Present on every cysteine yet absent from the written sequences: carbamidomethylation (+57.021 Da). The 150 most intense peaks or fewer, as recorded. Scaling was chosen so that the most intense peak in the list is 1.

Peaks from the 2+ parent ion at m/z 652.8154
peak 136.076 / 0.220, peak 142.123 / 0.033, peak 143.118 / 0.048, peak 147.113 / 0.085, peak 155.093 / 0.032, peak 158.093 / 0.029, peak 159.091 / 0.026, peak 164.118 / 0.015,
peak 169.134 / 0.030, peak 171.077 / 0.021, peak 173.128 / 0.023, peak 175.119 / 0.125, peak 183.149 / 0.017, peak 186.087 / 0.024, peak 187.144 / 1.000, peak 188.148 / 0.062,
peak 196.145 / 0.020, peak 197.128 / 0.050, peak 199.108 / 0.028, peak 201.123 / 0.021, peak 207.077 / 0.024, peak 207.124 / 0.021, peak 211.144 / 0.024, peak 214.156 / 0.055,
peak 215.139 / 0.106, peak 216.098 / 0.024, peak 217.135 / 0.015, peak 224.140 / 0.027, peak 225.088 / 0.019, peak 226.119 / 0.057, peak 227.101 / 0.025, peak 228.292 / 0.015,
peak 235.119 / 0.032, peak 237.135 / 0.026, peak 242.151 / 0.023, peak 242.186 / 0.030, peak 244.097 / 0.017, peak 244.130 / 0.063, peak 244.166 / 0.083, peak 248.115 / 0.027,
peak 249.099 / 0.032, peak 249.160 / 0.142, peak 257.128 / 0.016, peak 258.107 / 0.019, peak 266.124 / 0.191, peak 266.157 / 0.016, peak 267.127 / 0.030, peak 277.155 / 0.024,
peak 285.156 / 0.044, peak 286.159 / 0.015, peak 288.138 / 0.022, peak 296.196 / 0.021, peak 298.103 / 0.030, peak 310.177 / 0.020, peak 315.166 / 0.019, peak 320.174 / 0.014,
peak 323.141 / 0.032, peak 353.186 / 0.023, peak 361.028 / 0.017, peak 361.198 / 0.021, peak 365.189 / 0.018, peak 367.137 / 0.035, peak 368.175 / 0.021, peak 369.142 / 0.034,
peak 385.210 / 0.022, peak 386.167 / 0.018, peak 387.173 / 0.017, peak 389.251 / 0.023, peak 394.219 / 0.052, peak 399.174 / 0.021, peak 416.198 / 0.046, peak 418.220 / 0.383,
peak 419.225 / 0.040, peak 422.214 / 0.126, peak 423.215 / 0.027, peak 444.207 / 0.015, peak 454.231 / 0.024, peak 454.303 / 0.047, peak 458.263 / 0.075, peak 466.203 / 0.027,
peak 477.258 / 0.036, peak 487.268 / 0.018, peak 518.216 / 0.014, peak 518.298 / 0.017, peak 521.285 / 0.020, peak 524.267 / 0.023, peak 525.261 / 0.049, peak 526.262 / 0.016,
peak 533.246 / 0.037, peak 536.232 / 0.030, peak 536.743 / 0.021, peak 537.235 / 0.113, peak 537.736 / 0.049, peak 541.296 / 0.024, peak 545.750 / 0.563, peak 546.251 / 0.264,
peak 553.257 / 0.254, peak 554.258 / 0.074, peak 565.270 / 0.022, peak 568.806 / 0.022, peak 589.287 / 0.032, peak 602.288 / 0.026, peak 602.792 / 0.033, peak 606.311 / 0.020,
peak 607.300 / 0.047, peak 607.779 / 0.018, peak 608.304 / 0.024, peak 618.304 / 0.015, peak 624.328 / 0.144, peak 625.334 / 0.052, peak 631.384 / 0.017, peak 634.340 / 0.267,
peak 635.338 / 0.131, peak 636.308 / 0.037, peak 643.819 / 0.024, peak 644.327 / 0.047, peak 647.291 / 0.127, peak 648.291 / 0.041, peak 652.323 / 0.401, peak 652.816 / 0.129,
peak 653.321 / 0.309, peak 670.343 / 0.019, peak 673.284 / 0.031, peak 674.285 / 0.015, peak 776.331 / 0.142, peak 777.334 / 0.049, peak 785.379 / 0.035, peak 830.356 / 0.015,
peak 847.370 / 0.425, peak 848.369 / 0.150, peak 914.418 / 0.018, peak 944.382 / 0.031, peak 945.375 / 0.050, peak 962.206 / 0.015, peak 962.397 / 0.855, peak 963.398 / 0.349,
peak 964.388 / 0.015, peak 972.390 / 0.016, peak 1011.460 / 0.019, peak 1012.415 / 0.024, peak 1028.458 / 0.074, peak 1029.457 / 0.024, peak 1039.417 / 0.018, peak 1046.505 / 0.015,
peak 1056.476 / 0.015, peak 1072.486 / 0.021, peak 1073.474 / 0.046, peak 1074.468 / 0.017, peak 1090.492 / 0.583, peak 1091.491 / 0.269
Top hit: TIKDAENDGWR, very high, 99%
Modifications: none | Elemental formula: C55H85N17O20 | Monoisotopic mass: 1303.6157 Da | Error: +0.4 ppm | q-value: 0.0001 | Neutral mass: 1303.616 Da | Residues whose order the peaks leave open: none
Fragment matches: 187.144 [a2] | 962.397 [y8] | 1090.492 [y9] | 545.750 [y9++] | 847.370 [y7] | 418.220 [y3] | 963.398 [y8 isotope] | 1091.491 [y9 isotope] | 546.251 [y9++ isotope] | 848.369 [y7 isotope] | 776.331 [y6] | 652.816 [p++] | 647.291 [y5] | 175.119 [y1] | 537.235 [y9-NH3++] | 215.139 [b2] | 458.263 [b4] | 244.130 [int KD] | 188.148 [a2 isotope] | 197.128 [b2-H2O] | 945.375 [y8-NH3] | 537.736 [y9-NH3++ isotope] | 777.334 [y6 isotope] | 1073.474 [y9-NH3] | 648.291 [y5 isotope] | 419.225 [y3 isotope] | 533.246 [y4] | 602.792 [y10++ isotope] | 944.382 [y8-H2O] | 242.186 [int IK] | 158.093 [y1-NH3] | 159.091 [imm W] | 602.288 [y10++] | 536.743 [y9-H2O++] | 1072.486 [y9-H2O] | 361.198 [y2] | 315.166 [int KDA] | 444.207 [b8++]

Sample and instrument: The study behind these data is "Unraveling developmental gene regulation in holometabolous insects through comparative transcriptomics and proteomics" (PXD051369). Origin (species): Bombyx mori. The sample was digested using trypsin. The instrument was Orbitrap Exploris 480, and the fragmentation method was HCD.